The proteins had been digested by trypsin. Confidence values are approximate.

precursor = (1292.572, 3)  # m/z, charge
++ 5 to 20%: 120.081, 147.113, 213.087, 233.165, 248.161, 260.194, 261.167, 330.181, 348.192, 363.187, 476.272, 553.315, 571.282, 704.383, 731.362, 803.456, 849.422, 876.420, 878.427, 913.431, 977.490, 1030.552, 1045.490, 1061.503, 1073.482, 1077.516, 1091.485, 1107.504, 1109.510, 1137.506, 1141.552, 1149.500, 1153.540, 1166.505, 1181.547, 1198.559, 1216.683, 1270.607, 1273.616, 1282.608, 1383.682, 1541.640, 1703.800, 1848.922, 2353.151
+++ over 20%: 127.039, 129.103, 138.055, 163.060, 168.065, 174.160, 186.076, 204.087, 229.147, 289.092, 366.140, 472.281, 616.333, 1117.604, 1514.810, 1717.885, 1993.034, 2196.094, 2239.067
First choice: FISMPSNVSNIVDLLDTK, glycosylated (about 1882 Da of glycan, composition uncertain), taking the precursor as the M+1 isotope peak (probable, 90%)
Precursor neutral mass: 3874.694 Da
Fragment annotation: 120.081 Imm-F; 129.103 y1-18; 138.055 HexNAc fragment; 147.113 y1; 168.065 HexNAc-2H2O; 186.076 HexNAc-H2O; 204.087 HexNAc; 233.165 a2; 248.161 y2; 330.181 b3-18; 348.192 b3; 363.187 y3; 366.140 HexHexNAc; 476.272 y4; 704.383 y6; 803.456 y7; 876.420 b8; 1077.516 b10; 1117.604 y10; 1216.683 y11; 1514.810 y14; 1993.034 Y0; 2196.094 Y1